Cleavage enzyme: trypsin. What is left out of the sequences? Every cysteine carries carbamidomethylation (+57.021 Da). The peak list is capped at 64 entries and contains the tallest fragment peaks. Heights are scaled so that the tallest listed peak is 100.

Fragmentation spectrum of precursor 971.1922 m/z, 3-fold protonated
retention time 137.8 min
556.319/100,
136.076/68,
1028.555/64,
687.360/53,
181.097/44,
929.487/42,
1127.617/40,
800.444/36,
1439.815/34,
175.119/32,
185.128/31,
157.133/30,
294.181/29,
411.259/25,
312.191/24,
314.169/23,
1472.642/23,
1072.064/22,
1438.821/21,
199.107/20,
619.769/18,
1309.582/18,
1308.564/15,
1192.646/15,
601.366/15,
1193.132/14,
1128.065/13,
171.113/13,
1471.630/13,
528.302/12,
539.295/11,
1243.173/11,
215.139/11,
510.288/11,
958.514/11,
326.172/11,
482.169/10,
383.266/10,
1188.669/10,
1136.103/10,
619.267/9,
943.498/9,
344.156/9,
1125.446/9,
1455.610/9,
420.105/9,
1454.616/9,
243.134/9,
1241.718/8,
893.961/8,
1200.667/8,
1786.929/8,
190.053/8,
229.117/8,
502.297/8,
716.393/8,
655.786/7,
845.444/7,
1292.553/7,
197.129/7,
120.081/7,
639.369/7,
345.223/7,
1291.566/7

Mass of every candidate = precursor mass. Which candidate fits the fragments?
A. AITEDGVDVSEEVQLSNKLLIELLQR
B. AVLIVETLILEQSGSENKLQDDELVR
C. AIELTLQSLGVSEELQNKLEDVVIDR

It is C, AIELTLQSLGVSEELQNKLEDVVIDR.

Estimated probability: 0.99
Fragment annotation:
m/z 175.119: y1+ +R
m/z 502.297: y4+ +VID
m/z 601.366: y5+ +V
m/z 716.393: y6+ +D
m/z 845.444: y7+ +E
m/z 958.514: y8+ +L
m/z 1200.667: y10+ +NK
m/z 1786.929: y15+
m/z 893.961: y15++
m/z 943.498: y16++ +V
m/z 1028.555: y18++ +LG
m/z 1072.064: y19++ +S
m/z 1136.103: y20++ +Q
m/z 1192.646: y21++ +L
m/z 1243.173: y22++ +T
m/z 185.128: b2+ +AI
m/z 314.169: b3+ +E
m/z 528.302: b5+ +LT
m/z 510.288: b5-H2O+
m/z 157.133: a2+